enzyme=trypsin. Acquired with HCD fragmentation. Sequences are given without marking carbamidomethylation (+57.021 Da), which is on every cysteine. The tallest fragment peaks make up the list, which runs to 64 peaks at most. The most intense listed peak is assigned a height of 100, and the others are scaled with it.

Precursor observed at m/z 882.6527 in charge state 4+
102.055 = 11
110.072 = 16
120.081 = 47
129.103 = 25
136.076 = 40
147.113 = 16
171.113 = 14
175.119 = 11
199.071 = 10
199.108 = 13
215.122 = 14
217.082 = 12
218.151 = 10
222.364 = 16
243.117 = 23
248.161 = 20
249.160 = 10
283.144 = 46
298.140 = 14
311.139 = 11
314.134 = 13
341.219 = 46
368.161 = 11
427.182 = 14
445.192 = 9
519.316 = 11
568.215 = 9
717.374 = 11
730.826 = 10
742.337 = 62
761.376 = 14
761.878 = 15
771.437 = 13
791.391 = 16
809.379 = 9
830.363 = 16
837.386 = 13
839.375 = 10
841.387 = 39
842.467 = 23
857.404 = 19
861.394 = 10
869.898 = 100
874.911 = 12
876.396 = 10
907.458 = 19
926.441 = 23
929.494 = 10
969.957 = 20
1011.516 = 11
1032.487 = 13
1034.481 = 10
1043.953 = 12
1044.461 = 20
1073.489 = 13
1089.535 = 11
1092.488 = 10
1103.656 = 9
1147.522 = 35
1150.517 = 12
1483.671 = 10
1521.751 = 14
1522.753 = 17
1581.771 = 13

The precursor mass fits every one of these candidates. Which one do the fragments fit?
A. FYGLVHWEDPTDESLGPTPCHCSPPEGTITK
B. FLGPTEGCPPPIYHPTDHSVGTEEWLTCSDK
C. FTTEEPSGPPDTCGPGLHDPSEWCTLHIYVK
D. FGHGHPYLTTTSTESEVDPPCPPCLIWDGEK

Candidate A. Ion types: b and y; matched: 19 for A, 1 for B, 2 for C and 1 for D.

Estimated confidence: very high
Peak assignments:
m/z 102.055: imm. E
m/z 110.072: imm. H
m/z 120.081: imm. F
m/z 129.103: y1-H2O
m/z 136.076: imm. Y
m/z 147.113: y1
m/z 171.113: internal GL
m/z 199.071: internal TD-H2O
m/z 199.108: internal PT
m/z 217.082: internal TD
m/z 248.161: y2
m/z 283.144: a2
m/z 311.139: b2
m/z 314.134: internal DPT
m/z 368.161: b3
m/z 445.192: internal DESL
m/z 519.316: y5
m/z 568.215: internal HWED
m/z 717.374: b6
m/z 730.826: b12²⁺
m/z 742.337: y13²⁺
m/z 841.387: y15²⁺
m/z 842.467: y8
m/z 869.898: y16²⁺
m/z 926.441: y17²⁺
m/z 929.494: y9
m/z 969.957: y18²⁺
m/z 1032.487: b8
m/z 1034.481: y19²⁺
m/z 1089.535: y10
m/z 1147.522: b9
m/z 1483.671: y13